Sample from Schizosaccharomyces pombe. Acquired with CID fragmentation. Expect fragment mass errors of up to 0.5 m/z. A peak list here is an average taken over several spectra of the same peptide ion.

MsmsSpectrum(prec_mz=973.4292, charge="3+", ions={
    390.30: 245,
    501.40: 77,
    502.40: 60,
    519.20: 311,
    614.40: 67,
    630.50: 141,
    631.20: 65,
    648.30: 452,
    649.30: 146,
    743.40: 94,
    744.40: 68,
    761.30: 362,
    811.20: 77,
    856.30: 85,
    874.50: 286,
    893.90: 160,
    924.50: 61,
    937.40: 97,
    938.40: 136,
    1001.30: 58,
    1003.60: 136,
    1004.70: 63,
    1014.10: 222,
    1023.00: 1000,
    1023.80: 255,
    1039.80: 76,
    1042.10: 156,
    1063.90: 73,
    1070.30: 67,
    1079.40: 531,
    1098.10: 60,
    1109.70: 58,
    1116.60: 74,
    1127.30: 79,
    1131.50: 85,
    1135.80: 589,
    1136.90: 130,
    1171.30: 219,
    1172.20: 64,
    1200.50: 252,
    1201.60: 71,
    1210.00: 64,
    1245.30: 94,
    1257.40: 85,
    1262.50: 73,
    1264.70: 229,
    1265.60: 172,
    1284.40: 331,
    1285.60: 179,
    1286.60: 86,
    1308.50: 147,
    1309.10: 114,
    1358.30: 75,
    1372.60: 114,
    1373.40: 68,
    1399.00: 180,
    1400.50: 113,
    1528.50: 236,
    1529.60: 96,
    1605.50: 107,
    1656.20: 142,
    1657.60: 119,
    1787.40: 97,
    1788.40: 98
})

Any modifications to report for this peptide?
No, none.

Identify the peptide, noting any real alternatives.
IPVEDEDDEELDEQMQELLEESQR [near certain, 99%]

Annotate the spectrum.
390.30 (y3), 519.20 (y4), 648.30 (y5), 761.30 (y6), 1131.50 (y9), 1262.50 (y10), 1042.10 (b9), 1171.30 (b10), 1284.40 (b11), 1528.50 (b13), 1787.40 (b15), 1023.00 (b17^2+), 1079.40 (b18^2+), 1135.80 (b19^2+), 1200.50 (b20^2+), 1308.50 (b22^2+), 631.20 (y5-NH3), 743.40 (y6-H2O), 856.30 (y7-H2O), 1014.10 (b17-H2O^2+), 1070.30 (b18-H2O^2+), 874.50 (y7 or y14^2+), 1003.60 (y16^2+ or y8), 1372.60 (b23^2+ or y11-H2O), 649.30 (y5 M+1), 1172.20 (b10 M+1), 1285.60 (b11 M+1), 1529.60 (b13 M+1), 1788.40 (b15 M+1)

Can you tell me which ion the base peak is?
m/z 1023.00 is due to b17^2+, that is, the first 17 residues (IPVEDEDDEELDEQMQE), charge 2+.

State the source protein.
FK506-binding protein 39 kDa (fkbp39, O74191), residues 55 to 78.

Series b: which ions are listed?
b9, b10, b11, b13, b15, b17, b18, b19, b20 and b22.

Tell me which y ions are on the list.
y3, y4, y5, y6, y9 and y10.